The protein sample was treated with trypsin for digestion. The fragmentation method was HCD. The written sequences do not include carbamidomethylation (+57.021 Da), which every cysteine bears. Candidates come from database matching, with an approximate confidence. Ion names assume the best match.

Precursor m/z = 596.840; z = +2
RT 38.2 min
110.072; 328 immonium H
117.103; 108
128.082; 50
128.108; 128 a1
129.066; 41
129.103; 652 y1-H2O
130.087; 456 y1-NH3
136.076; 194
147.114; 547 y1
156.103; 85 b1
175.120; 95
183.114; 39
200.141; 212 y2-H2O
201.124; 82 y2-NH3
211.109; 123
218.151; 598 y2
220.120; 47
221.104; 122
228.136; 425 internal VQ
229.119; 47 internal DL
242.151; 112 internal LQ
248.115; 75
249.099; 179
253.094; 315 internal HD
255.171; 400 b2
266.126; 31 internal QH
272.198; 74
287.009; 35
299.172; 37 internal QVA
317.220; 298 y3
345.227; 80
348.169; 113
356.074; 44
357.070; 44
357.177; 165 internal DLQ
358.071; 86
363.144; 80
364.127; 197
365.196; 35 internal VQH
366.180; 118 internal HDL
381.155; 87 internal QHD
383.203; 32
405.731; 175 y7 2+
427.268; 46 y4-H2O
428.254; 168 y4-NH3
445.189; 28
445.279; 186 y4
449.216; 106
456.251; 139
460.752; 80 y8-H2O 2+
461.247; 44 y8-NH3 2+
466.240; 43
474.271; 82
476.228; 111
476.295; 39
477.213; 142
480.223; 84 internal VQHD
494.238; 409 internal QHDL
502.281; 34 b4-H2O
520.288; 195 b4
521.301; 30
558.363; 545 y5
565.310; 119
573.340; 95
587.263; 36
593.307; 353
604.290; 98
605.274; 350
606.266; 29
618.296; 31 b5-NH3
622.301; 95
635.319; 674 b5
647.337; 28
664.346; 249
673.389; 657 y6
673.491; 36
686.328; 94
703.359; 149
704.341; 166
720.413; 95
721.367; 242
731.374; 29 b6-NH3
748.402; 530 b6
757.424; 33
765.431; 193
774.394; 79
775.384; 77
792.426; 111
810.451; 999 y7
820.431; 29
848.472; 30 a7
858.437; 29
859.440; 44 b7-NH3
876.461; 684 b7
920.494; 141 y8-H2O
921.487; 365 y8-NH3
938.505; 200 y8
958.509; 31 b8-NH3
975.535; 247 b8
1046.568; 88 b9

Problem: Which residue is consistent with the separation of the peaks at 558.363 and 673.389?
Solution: The residue matching the gap of 115.026 is aspartate (D), residue mass 115.027.

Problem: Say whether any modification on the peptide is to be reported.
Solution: Yes, the peptide carries acetylation on the N-terminus.

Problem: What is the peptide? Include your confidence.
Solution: [+42.0106]-LVQHDLQVAK
Posterior probability: 99%
Could also be: none

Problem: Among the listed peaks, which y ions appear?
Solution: y1, y2, y3, y4, y5, y6, y7 and y8.